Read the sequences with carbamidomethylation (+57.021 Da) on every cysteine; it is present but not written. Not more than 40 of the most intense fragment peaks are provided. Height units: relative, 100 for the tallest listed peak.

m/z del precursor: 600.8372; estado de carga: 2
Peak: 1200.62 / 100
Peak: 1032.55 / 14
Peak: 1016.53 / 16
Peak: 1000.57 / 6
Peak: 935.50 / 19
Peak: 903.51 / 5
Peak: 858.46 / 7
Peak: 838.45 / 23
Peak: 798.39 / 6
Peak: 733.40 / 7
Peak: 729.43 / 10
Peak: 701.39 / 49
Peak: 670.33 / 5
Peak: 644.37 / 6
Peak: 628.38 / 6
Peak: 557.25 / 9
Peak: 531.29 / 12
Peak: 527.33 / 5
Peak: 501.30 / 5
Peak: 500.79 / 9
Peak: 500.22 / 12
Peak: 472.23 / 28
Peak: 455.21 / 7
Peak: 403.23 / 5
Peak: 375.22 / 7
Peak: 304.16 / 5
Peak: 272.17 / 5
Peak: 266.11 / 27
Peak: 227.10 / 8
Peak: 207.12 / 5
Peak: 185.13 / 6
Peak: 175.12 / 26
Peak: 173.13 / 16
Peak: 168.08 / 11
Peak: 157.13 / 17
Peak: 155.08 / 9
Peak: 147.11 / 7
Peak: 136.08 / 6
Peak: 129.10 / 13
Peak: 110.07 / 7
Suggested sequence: ALGTETTGVVPR
P(correct): 0.90
Other candidates: -
Chemical formula: C51H89N15O18; Intensity explained: 18%; Cleavages seen: 7 of 11; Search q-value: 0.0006; From protein: Glutamine synthetase (LOC100842712, I1J2T4); Specificity: one end was not made by the enzyme; Order taken from the database: A1-L2, G3-T4, G8-V10
Matched peaks:
ion	m/z
a(2)	157.13
y(1)	175.12
b(2)	185.13
y(2)	272.17
y(5)	527.33
y(6)	628.38
y(7)	729.43
y(8)	858.46
y(10)	1016.53

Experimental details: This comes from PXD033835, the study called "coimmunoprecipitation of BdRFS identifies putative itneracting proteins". The biological source of the sample is Brachypodium distachyon. Recorded for this sample: material: leaf; health: healthy; extract: co-immunoprecipitation eluate, in-gel trypsin digest. Proteins were subjected to digestion with trypsin. Source instrument: Q Exactive HF. These are deconvoluted peaks, so an ion of higher charge, the precursor included, can appear at its 1+ m/z.